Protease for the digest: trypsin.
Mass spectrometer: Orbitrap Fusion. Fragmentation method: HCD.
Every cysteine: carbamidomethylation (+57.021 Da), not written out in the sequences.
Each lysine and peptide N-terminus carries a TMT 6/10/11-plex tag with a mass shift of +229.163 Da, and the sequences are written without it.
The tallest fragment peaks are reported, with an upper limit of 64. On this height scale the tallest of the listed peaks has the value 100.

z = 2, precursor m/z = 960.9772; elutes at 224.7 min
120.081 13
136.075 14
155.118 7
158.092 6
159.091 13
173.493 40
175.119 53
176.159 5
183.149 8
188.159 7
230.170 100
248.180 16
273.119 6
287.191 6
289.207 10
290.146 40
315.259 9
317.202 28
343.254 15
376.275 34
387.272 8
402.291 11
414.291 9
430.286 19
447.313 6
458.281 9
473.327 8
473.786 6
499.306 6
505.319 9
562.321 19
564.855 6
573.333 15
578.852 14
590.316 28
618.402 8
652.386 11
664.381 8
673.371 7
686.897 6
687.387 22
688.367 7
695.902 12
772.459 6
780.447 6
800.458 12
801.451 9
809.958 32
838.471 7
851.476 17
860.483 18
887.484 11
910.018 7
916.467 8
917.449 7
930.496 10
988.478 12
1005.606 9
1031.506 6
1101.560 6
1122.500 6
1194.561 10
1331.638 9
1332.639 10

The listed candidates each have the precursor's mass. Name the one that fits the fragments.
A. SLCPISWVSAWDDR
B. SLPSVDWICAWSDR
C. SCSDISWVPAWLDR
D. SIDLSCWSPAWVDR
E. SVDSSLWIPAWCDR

(A)
How many b and y ions does each candidate match? 8 for A, 4 for B, 4 for C, 4 for D and 3 for E.

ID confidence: very high
Assigned peaks: 175.119: y1 +R; 290.146: y2 +D; 1331.638: y11; 317.202: b1 +S; 430.286: b2 +L; 590.316: b3 +C; 800.458: b5 +PI; 887.484: b6 +S; 158.092: y1-NH3; 273.119: y2-NH3; 289.207: a1; 402.291: a2; 562.321: a3; 772.459: a5; 159.091: imm W; 230.170: intact tag; 1332.639: y11 M+1